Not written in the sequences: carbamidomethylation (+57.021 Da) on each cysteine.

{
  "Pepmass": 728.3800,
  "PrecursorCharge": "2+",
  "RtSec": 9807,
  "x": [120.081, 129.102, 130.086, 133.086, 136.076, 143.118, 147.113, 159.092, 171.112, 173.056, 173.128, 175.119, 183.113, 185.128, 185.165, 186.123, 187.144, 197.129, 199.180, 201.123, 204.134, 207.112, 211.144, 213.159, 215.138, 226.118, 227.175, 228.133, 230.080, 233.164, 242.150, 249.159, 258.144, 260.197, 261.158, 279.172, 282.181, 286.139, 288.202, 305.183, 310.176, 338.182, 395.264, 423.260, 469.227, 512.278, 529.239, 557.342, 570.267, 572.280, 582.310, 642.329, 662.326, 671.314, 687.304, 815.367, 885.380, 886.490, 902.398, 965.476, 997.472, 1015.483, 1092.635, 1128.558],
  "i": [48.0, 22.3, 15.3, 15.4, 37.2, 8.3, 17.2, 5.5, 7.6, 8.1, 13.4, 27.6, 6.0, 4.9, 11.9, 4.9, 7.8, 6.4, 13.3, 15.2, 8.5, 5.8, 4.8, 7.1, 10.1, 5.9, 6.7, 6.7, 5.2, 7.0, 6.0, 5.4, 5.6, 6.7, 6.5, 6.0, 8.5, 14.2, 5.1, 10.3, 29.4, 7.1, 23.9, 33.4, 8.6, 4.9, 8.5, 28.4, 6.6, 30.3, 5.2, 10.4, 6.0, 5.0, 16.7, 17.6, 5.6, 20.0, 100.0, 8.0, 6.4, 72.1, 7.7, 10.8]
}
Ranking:
  QVVILSQDSFYR via the M+1 peak | 85%
  Q(deam)VVILSQDSFYR | 5%
A deamidated peptide is hard to tell from a heavier isotope of the unmodified one.
Molecular formula: C66H103N17O20 | Theoretical neutral mass: 1453.7565 Da | Source protein: Uridine-cytidine kinase 2 (UCK2, Q9BZX2) | Protein's organism: Homo sapiens | Measured neutral mass: 1454.745 Da (M+1 peak) | Residues the ladder does not order: Q1-V2, S9-F10
Peak annotations (top candidate):
y1	175.119
y2	338.182
y4	572.280
y5	687.304
y6	815.367
y7	902.398
y8	1015.483
y9	1128.558
b2	228.133
y7-NH3	885.380
y8-H2O	997.472
b3-NH3	310.176
b4-NH3	423.260
int(LS-CO)	173.128
int(LS-H2O)	183.113
int(VI-CO)	185.165
int(IL-CO)	199.180
int(LS)	201.123
int(VI)	213.159
int(IL)	227.175
imm F	120.081
imm Y	136.076

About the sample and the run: Sample species: Homo sapiens. The sample: run type: fraction series; strain: HEK293; material: cells; dose: 250 µg peptide; fraction: 04. The digestion used trypsin. Fragmentation type: HCD.